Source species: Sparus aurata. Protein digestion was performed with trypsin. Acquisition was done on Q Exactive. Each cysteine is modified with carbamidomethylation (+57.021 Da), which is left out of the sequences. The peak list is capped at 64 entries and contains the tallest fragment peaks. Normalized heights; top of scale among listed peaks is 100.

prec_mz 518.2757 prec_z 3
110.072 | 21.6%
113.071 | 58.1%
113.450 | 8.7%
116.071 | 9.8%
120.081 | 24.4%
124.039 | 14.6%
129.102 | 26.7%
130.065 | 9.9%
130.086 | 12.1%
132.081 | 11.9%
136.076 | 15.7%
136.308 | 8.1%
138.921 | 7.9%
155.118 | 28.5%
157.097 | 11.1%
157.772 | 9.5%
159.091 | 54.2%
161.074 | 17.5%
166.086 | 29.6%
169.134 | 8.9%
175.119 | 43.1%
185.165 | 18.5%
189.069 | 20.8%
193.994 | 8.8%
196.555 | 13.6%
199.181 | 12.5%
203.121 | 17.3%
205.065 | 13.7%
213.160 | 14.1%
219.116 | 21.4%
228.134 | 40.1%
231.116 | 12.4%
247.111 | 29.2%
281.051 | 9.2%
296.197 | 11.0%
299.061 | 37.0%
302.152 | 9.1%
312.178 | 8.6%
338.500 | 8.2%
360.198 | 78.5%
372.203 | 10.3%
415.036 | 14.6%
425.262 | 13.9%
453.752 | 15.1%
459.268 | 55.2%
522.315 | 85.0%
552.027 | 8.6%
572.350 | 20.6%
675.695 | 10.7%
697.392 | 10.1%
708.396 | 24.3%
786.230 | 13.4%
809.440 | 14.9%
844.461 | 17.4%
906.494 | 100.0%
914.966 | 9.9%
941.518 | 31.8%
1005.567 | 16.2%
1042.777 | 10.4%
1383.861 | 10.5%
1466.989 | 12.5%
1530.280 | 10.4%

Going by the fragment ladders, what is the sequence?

Precursor: m/z 518.2757; charge: 3+; neutral mass: 1551.805 Da.

Reading the y ions from the C-terminus, with water plus a proton (19.018) as the start:
y1 175.119: +156.101 = R
y2 312.178: +137.059 = H
y3 425.262: +113.084 = L/I
y4 522.315: +97.053 = P
y5 708.396: +186.081 = W
y6 809.440: +101.044 = T
y7 906.494: +97.054 = P
y8 1005.567: +99.073 = V
Interval from the last y ion to the full peptide (MH+): 547.25 = a gap, left open

Here is the b series, read from the N-terminus and starting from a proton (1.007):
b2 189.069: +188.062 = possibly G + M, or S + T
b3 302.152: +113.083 = L/I

From b 302.152, y 1005.567 and the neutral mass: 246.10 = possibly M(+15.99) + V

Putting the steps together: {188.062}L{246.10}VPTWPLHR. This is not a full sequence. L is written for L/I.

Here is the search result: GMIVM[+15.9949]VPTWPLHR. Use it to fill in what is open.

- GM: calculated 188.062, observed 188.062
- VM[+15.9949]: calculated 246.104, observed 246.10
Calculated mass 1551.805 Da; observed 1551.805 Da.

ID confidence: 0.95
Marked peaks:
immonium H	110.07
immonium W	159.09
a2	161.07
y1	175.12
b2	189.07
b3	302.15
y2	312.18
y3	425.26
y7^2+	453.75
y4	522.32
y5	708.40
y6	809.44
y7	906.49
y8	1005.57
Further peaks fit a co-eluting peptide: GVINILPGSGALVGQR, 3+, precursor 517.64. Ions: b2 157.10, y3 360.20, y4 459.27, y5 572.35, y9 844.46, y10 941.52